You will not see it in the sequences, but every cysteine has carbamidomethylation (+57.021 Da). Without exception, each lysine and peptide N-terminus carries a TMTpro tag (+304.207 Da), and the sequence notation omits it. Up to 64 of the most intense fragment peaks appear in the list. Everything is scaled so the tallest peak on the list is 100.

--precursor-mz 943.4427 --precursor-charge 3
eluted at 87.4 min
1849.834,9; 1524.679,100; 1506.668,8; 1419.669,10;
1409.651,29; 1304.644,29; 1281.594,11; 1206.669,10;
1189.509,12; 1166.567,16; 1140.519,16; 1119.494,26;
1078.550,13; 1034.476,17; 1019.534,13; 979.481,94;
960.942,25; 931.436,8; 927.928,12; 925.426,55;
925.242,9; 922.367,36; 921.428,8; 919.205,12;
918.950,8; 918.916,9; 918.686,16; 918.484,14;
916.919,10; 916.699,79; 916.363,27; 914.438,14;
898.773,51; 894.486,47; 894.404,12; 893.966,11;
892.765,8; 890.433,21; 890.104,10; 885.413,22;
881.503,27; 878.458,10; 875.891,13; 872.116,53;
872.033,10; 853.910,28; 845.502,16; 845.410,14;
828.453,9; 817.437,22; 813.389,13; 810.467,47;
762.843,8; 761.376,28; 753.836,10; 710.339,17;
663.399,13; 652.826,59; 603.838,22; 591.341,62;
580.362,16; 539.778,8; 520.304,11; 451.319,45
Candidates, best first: {"SQAPETTM(+15.99)DQDPEVAFT(+79.97)EK": 0.99}
Mods: oxidation on M8 and phosphorylation on T17
Monoisotopic mass: 2827.3120 Da
Intensity explained: 52%
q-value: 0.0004
Protein's organism: Mus musculus
Neutral mass: 2827.306 Da
Ions assigned:
* 1524.68 = b11
* 979.48 = y5
* 591.34 = b3
* 652.83 = y8++
* 810.47 = y4-H3PO4
* 451.32 = y1
* 1304.64 = y8
* 1409.65 = b10
* 761.38 = y3
* 881.50 = y5-H3PO4
* 1119.49 = y16++
* 817.44 = b5
* 603.84 = y8-H3PO4++
* 890.43 = y4-H2O
* 710.34 = y9++
* 1166.57 = b8
* 580.36 = y2
* 918.48 = b6
* 1078.55 = y6
* 663.40 = y3-H3PO4
* 1019.53 = b7
* 520.30 = b2
* 1281.59 = b9
* 1206.67 = y8-H3PO4
* 1419.67 = y9
* 1849.83 = b14
* 1506.67 = b11-H2O
* 539.78 = y6++

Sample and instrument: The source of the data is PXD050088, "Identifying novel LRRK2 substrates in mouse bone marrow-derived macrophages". The sample comes from Mus musculus. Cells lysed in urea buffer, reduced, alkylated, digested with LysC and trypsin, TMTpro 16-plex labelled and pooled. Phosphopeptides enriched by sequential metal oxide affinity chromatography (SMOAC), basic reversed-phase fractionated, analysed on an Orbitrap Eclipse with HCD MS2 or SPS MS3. Recorded for this sample: material: bone marrow-derived macrophages. Protein cleavage by trypsin. How were the spectra acquired? On Orbitrap Eclipse, using CID.